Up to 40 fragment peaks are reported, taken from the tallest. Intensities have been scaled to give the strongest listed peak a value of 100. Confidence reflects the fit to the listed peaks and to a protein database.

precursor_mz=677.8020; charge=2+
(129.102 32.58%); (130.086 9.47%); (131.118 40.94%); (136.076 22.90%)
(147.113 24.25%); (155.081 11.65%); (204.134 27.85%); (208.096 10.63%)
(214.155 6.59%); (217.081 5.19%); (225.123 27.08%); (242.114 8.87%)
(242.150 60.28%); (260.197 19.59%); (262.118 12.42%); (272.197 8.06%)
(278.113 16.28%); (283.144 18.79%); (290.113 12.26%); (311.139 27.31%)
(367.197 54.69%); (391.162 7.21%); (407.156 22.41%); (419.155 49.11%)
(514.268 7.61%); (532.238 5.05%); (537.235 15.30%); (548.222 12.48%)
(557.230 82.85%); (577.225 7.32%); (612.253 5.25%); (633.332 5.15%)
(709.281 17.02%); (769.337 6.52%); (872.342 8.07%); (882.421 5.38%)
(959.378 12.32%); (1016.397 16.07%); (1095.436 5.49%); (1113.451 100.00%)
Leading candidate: IQPGSYGDTC(cam)EK
Confidence in the match: 99%
Alternatives: none in contention
PTMs: carbamidomethylation on C10
Explained intensity: 64%
Source protein: Integrin beta-3 (ITGB3, P05106)
Organism: Homo sapiens
Stretches of unproven order: I1-Q2, G7-D8, T9-E11
Explained peaks: 129.102 -> y1-H2O, 130.086 -> y1-NH3, 136.076 -> immonium Y, 147.113 -> y1, 155.081 -> PG internal, 214.155 -> a2, 217.081 -> DT internal, 225.123 -> b2-NH3, 242.114 -> PGS internal, 242.150 -> b2, 419.155 -> y3-NH3, 537.235 -> y4, 548.222 -> y10-H2O 2+, 557.230 -> y10 2+, 577.225 -> PGSYGD internal, 612.253 -> y11-H2O 2+, 709.281 -> y6, 872.342 -> y7, 959.378 -> y8, 1016.397 -> y9, 1095.436 -> y10-H2O, 1113.451 -> y10

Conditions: Sample species: Homo sapiens. Sample conditions: material: peripheral blood mononuclear cell nuclear extract; treatment: none (nuclear proteome); extract: nuclear extract, FASP digest; method: label-free, SAX fractionation; fraction: SAX pH 8. Fragmentation = HCD.